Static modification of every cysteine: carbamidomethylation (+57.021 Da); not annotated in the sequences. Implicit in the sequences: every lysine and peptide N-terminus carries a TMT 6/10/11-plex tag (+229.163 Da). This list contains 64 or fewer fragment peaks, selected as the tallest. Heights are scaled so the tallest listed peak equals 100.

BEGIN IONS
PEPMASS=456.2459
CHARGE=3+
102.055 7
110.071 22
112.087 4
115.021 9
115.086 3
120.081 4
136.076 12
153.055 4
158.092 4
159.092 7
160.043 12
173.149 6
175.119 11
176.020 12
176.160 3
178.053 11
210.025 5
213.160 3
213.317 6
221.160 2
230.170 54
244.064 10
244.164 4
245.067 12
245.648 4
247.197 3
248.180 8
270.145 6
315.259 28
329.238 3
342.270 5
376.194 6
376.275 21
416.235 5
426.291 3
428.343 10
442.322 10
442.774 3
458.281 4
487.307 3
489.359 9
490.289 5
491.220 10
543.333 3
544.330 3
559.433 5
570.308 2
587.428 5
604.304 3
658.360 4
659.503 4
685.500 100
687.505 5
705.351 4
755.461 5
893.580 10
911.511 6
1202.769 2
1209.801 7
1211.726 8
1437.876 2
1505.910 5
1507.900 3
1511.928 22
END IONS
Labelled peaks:
m/z 175.119: y1
m/z 376.194: y3
m/z 491.220: y4
m/z 604.304: y5
m/z 705.351: y6
m/z 490.289: b2
m/z 158.092: y1-NH3
m/z 426.291: b2-CH4SO
m/z 315.259: a1
m/z 112.087: Imm-R-NH3
m/z 230.170: tag ion
Interpretation: IM[Oxidation]ATTIDNSR
Confidence: 0.90
Competing matches: none found
Modifications: oxidation on M2; Formula: C53[13C]4H100N15[15N]O20S; Calculated mass: 1365.7125 Da; Share of listed intensity explained: 23%; Cleavages seen: 6 of 9; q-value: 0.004; Taxon: Homo sapiens; Observed mass: 1365.716 Da

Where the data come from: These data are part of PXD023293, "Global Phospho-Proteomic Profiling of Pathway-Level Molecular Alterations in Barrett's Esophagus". The sample analysed here came from Homo sapiens. The protein sample was treated with trypsin for digestion. Acquisition instrument: Q Exactive HF-X. Multiply charged fragments may be listed at their singly charged m/z, since the data were charge-deconvoluted.